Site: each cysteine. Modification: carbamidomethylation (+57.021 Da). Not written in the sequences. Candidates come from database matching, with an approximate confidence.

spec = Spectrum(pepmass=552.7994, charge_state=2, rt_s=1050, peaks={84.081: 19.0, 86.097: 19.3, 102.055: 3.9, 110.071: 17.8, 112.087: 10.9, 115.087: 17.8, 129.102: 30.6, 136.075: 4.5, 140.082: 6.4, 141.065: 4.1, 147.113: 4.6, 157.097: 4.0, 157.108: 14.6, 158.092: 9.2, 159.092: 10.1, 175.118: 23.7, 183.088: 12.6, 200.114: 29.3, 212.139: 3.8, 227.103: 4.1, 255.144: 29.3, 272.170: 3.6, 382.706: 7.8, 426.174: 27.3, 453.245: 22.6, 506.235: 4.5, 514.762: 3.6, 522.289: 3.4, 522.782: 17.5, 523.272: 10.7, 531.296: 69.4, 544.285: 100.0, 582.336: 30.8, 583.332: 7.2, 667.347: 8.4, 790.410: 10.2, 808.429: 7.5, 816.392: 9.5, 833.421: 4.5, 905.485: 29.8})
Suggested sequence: [+43.0058]-RPPEPAAAPR
P(correct): 99%
Modified residues: carbamylation on the N-terminus; Chemical formula: C47H77N17O14; Matched intensity: 53%; Bond coverage: 5 of 9; Protein match: Fibulin-2 (FBLN2, P98095); Protein positions: 566-575; Organism: Homo sapiens; Residues the ladder does not order: P3-E4, P5-A8
Peak assignments:
y1	175.118
y2	272.170
y6	582.336
y8	808.429
y9	905.485
y9(2+)	453.245
b1	200.114
b8	833.421
y1-18	157.108
y1-17	158.092
y2-17	255.144
y8-18	790.410
b4-17	506.235
b8-17	816.392
precursor-17(2+)	544.285
int PE	227.103
E immonium	102.055
R-17 immonium	112.087

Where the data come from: Source species: Homo sapiens. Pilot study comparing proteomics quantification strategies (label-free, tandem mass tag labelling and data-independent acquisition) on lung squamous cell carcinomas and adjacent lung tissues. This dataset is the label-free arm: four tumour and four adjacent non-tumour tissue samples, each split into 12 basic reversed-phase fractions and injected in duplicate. Experimental condition: material: lung tissue; clinical group: adjacent non-tumor lung; method: label-free LC-MS/MS, Q Exactive, basic reversed-phase fractionation; fraction: bRPLC fraction 11. Digested with trypsin. The spectra were recorded with HCD fragmentation.